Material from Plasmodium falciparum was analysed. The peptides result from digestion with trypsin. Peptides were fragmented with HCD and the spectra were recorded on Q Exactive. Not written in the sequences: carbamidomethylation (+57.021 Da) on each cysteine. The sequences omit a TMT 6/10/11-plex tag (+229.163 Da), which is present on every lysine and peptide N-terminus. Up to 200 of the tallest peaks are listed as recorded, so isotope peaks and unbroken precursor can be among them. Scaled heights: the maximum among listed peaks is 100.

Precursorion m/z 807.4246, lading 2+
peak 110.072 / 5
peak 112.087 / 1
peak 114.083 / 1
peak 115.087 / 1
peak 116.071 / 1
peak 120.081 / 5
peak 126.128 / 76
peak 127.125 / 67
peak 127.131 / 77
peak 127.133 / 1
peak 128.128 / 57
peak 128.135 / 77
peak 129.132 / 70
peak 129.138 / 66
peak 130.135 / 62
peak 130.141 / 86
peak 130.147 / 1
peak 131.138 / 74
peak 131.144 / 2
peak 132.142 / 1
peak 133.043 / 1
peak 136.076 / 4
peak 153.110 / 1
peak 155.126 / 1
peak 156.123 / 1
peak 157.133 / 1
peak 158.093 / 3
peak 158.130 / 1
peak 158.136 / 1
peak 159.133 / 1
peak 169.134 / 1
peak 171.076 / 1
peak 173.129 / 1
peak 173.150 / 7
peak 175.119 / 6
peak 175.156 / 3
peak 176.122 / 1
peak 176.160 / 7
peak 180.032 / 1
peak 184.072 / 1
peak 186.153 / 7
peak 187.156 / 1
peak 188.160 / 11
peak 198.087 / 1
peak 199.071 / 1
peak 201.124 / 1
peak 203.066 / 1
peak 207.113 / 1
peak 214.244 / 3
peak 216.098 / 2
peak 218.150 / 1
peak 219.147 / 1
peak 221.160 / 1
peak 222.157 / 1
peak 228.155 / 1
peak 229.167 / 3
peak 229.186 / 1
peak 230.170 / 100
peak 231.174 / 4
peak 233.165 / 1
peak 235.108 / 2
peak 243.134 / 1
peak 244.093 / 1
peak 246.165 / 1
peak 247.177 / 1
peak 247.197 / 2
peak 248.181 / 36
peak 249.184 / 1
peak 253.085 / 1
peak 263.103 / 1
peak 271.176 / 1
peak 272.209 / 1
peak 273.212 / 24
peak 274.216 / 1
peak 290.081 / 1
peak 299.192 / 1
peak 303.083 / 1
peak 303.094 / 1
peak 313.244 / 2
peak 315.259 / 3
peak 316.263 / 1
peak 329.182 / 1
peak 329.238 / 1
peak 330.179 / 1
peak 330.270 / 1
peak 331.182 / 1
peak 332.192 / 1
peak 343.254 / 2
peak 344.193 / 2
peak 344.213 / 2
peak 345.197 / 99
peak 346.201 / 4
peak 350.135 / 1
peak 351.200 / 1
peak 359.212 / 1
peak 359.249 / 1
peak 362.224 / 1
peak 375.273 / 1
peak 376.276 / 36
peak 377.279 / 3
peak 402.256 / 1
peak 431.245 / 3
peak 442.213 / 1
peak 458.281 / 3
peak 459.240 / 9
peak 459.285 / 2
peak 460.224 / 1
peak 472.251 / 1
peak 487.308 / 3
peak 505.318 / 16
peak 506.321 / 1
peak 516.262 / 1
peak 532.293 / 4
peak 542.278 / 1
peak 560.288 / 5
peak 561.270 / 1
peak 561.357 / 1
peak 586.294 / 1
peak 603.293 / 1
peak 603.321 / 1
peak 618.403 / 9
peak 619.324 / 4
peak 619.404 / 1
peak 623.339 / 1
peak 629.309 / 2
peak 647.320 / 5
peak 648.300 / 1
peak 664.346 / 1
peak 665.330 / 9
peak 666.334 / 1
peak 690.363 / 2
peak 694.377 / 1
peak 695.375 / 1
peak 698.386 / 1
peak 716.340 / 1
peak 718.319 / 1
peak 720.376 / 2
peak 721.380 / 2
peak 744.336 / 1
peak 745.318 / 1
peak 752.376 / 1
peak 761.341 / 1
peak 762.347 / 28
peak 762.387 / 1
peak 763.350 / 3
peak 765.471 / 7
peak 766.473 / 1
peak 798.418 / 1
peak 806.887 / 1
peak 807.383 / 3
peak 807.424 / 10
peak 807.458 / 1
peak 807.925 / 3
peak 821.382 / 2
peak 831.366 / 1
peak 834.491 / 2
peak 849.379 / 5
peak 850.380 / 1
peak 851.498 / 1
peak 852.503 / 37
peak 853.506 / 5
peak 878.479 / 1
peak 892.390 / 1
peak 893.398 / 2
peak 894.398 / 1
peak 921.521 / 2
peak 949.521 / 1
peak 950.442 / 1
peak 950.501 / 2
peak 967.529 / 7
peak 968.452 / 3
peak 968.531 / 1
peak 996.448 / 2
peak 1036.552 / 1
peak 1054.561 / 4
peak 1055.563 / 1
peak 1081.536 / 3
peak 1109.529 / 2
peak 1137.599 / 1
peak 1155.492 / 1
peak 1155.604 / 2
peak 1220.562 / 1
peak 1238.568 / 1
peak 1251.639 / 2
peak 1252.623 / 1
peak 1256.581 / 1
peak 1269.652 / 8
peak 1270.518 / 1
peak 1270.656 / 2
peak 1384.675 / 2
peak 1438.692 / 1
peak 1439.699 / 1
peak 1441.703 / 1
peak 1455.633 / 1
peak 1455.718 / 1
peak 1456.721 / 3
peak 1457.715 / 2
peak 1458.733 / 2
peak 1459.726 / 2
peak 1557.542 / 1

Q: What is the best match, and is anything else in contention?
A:
  N[+0.9840]NTSN[+0.9840]SFLEK 99%

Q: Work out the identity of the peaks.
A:
120.081 → Imm-F
126.128 → reporter
127.125 → reporter
127.131 → reporter
127.133 → reporter
128.128 → reporter
128.135 → reporter
129.132 → reporter
129.138 → reporter
130.135 → reporter
130.141 → reporter
130.147 → reporter
131.138 → reporter
131.144 → reporter
132.142 → reporter M+1
198.087 → internal NT-H2O
203.066 → internal SN[+0.9840]
207.113 → internal SF-CO
216.098 → internal NT
230.170 → intact tag
231.174 → intact tag M+1
235.108 → internal SF
243.134 → internal LE
345.197 → b1
346.201 → b1 M+1
350.135 → internal N[+0.9840]SF
359.249 → y1-NH3
376.276 → y1
377.279 → y1 M+1
431.245 → a2
442.213 → b2-NH3
459.240 → b2
487.308 → y2-H2O
505.318 → y2
506.321 → y2 M+1
532.293 → a3
542.278 → b3-H2O
560.288 → b3
618.403 → y3
619.324 → a4
619.404 → y3 M+1
629.309 → b4-H2O
647.320 → b4
744.336 → b5-H2O
745.318 → b5-NH3
762.347 → b5
763.350 → b5 M+1
765.471 → y4
766.473 → y4 M+1
798.418 → precursor-H2O²⁺
807.424 → precursor²⁺
807.925 → precursor²⁺ M+1
821.382 → a6
831.366 → b6-H2O
834.491 → y5-H2O
849.379 → b6
850.380 → b6 M+1
852.503 → y5
853.506 → y5 M+1
949.521 → y6-H2O
950.501 → y6-NH3
967.529 → y6
968.452 → a7
968.531 → y6 M+1
996.448 → b7
1036.552 → y7-H2O
1054.561 → y7
1055.563 → y7 M+1
1081.536 → a8
1109.529 → b8
1137.599 → y8-H2O
1155.604 → y8
1220.562 → b9-H2O
1238.568 → b9
1251.639 → y9-H2O
1252.623 → y9-NH3
1269.652 → y9
1270.656 → y9 M+1

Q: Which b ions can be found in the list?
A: b1, b2, b3, b4, b5, b6, b7, b8 and b9.

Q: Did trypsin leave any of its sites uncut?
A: No site was missed.